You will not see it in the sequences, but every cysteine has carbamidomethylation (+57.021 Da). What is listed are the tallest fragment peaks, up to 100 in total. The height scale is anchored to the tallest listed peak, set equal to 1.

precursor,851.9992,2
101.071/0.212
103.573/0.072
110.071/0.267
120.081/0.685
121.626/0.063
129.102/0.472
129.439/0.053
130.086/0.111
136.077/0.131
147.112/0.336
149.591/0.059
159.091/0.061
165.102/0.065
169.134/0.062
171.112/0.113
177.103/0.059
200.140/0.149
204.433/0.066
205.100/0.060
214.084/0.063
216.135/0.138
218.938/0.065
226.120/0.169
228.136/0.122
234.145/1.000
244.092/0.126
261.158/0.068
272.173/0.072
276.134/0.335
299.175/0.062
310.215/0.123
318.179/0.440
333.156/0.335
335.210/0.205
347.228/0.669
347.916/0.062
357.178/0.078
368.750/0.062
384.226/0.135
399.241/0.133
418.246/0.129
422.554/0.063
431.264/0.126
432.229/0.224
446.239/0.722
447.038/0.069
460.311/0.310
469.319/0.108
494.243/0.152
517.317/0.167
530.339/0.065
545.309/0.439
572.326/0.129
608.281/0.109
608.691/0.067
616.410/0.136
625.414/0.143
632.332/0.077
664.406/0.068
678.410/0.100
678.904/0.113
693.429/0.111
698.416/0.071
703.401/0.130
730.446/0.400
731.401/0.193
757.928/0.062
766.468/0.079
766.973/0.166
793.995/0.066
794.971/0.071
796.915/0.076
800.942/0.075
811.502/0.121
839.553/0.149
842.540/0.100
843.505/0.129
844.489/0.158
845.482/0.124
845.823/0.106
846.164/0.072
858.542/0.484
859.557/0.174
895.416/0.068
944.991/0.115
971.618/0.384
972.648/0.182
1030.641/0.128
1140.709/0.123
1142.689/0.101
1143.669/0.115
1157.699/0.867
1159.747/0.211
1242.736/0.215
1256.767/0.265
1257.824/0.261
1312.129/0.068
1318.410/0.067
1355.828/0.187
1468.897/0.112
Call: LGFQVWLKNGVILSK selected as M+1 - 90%
Elemental formula: C82H132N20O19
Calculated mass: 1700.9978 Da
Explained intensity: 60%
Cleavages seen: 14 of 14
From protein: Transgelin (TAGLN, Q01995)
Organism: Homo sapiens
Identified fragments: y2 234.145, y10 1157.699, b4 446.239, immonium F 120.081, y3 347.228, y8 858.542, y1-H2O 129.102, b3 318.179, b5 545.309, y7 730.446, y9 971.618, y1 147.112, internal FQ 276.134, internal GFQ 333.156, y4 460.311, y11 1256.767, immonium Q 101.071, b6 731.401, a5 517.317, y13^2 iso1 766.973, internal QV-CO 200.140, y2-H2O 216.135, y6 616.410, internal NGVI 384.226, internal VWL 399.241, b10^2 572.326, a4 418.246, internal QV 228.136, b2 171.112, b13 1468.897, y1-NH3 130.086, y13^2 766.468, y14^2 794.971, y13-NH3^2 757.928, immonium W 159.091

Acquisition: The sample was obtained from Homo sapiens. Protein cleavage by trypsin. Spectra were acquired by HCD fragmentation.